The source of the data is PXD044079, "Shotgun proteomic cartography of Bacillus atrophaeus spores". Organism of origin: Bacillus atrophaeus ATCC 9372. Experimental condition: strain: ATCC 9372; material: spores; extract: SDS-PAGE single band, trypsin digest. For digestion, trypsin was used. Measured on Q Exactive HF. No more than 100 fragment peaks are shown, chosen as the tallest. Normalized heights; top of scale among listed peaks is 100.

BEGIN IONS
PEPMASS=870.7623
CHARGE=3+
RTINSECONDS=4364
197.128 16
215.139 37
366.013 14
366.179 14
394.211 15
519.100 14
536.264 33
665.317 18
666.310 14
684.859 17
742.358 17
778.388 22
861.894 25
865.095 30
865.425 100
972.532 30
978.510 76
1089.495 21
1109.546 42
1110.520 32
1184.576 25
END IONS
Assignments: y5 at 536.264; y6 +E at 665.317; y7 +L at 778.388; y8 +S at 865.425; y9 +L at 978.510; y10 +M at 1109.546; y21²⁺ at 1184.576; b9 at 1089.495; b13-H2O²⁺ at 742.358; a2 at 215.139; p-NH3³⁺ at 865.095
Putative peptide: ELENSKEQMKGNLMLSLESTNSK (prob. 90%)
Mods: none
Error: -1.0 ppm
Matched intensity: 69%
Backbone bonds with an ion: 8 of 22
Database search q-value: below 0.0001
Observed mass: 2609.265 Da
Stretches of unproven order: E1-L2, E3-M9, K10-L13, S19-K23